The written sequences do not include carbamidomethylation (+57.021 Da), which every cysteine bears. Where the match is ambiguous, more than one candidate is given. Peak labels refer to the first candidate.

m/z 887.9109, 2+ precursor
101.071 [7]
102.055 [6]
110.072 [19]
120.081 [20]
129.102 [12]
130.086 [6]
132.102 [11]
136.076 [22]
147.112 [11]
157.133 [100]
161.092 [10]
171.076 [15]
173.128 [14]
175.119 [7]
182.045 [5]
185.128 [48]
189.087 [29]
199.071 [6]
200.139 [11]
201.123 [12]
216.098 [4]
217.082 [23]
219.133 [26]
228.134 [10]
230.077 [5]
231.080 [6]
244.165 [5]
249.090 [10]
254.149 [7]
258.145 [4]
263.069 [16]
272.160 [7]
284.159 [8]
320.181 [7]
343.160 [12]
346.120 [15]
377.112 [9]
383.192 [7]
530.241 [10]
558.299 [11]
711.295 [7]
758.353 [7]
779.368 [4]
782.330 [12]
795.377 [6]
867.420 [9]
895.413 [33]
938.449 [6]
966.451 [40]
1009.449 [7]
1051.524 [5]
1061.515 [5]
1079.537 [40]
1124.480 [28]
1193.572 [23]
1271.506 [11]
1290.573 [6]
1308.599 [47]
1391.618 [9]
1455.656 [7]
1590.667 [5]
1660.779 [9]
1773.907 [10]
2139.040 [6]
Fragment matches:
* 132.10 = y1 +I
* 219.13 = y2 +S
* 320.18 = y3 +T
* 185.13 = b2 +AI
* 272.16 = b3 +S
* 530.24 = b5 +EE
* 758.35 = b7 +LD
* 895.41 = b8 +H
* 966.45 = b9 +A
* 1079.54 = b10 +L
* 1193.57 = b11 +N
* 1308.60 = b12 +D
* 201.12 = y2-H2O
* 254.15 = b3-H2O
* 383.19 = b4-H2O
* 1061.52 = b10-H2O
* 157.13 = a2
* 244.17 = a3
* 867.42 = a8
* 938.45 = a9
* 161.09 = TS-CO internal
* 171.08 = TS-H2O internal
* 189.09 = TS internal
* 199.07 = SE-H2O internal
* 200.14 = LN-CO internal
* 217.08 = SE internal
* 228.13 = LN internal
* 230.08 = ND internal
* 231.08 = M(+15.99)T-H2O internal
* 249.09 = M(+15.99)T internal
* 263.07 = DM(+15.99) internal
* 343.16 = LND internal
* 346.12 = SEE internal
* 377.11 = NDM(+15.99) internal
* 102.06 = E immonium
* 110.07 = H immonium
Matches:
1. AISEELDHALNDM(+15.99)TSI, 0.50
2. AISEELDHALNDM(+15.99)TSL, 0.50
Mass alone cannot separate the I and L versions.
Neutral mass: 1773.807 Da

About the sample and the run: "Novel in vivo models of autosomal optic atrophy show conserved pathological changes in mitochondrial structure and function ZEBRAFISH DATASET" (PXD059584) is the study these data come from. Organism(s): Danio rerio. 25 larval heads lysed in LYSE buffer with beads and sonication; iST kit (PreOmics) digestion; C18 nano-LC (Ultimate 3000 RSLCnano) on Q Exactive, HCD; MaxQuant label-free quantification. Conditions of this sample: material: larval heads. The peptides come from proteins digested with trypsin. Spectra were acquired on Q Exactive. Charge deconvolution was applied to those fragments whose charge was readable.